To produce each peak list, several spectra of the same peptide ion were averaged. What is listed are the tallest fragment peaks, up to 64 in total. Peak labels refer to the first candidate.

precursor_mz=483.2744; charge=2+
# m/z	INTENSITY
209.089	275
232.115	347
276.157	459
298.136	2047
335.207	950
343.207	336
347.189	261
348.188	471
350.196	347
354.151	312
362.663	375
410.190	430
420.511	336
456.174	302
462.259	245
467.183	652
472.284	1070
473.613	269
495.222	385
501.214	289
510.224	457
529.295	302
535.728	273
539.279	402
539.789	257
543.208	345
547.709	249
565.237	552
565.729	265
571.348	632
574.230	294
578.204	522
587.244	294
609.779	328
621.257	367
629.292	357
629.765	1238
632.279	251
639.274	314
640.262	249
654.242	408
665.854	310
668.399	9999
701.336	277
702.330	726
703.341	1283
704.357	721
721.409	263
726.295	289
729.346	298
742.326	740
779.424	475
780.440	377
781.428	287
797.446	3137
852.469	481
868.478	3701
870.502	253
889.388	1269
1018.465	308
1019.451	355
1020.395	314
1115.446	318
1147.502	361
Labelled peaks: y4 = 472.284 | y5 +V = 571.348 | y6 +P = 668.399 | y7 +E = 797.446 | y8 +A = 868.478 | b3 +PAE = 298.136 | y7-H2O = 779.424 | y7-H2O M+1 = 780.440
Leading candidate: PAEPVSIPR, confident, 99%
Modifications: none
Calculated mass: 964.5342 Da
Share of listed intensity explained: 48%
Bond coverage: 5 of 8

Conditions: The sample analysed here came from Zea mays. Fragmentation type: CID.